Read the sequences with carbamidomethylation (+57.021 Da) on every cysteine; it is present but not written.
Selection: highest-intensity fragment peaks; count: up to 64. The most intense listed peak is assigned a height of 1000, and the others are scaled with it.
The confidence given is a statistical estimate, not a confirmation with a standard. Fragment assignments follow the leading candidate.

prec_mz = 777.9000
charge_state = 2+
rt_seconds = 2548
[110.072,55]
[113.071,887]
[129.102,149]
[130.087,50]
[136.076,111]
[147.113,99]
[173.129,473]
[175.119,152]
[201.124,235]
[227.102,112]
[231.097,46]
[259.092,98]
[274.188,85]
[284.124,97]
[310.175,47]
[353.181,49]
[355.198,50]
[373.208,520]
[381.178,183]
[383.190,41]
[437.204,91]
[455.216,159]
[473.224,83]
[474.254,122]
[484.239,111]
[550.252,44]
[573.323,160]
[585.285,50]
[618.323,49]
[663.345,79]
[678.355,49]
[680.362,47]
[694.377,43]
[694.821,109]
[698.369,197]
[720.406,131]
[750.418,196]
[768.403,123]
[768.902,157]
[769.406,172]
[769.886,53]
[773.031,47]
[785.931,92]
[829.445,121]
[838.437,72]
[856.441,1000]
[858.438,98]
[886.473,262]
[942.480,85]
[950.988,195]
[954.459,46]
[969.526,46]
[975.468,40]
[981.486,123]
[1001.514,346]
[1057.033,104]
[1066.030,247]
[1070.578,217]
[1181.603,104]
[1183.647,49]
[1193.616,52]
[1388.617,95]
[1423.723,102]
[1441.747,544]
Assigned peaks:
- 129.102: y1-H2O
- 130.087: y1-NH3
- 147.113: y1
- 284.124: int(PAD)
- 355.198: y3-H2O
- 373.208: y3
- 383.190: int(PADV)
- 473.224: int(EEIT)
- 474.254: y4
- 484.239: int(PADVT)
- 573.323: y5
- 768.902: precursor-H2O++
- 769.406: precursor-H2O++ isotope
- 838.437: y8-H2O
- 856.441: y8
- 969.526: y9
- 1070.578: y10
- 1183.647: y11
- 1423.723: y13-H2O
- 1441.747: y13
Suggested sequence: [+42.0106]-AEEITIPADVTPEK - 0.99
Modifications: acetylation on the N-terminus
Chemical formula: C68H111N15O26
Error: +1.9 ppm
Intensity explained: 39%
Bond coverage: 9 of 13
Protein match: Mitochondrial Rho GTPase 2 (RHOT2, Q8IXI1)
Neutral mass: 1553.785 Da

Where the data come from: Species: Homo sapiens. Digestion of the proteins employed trypsin. For these spectra the fragmentation method was HCD.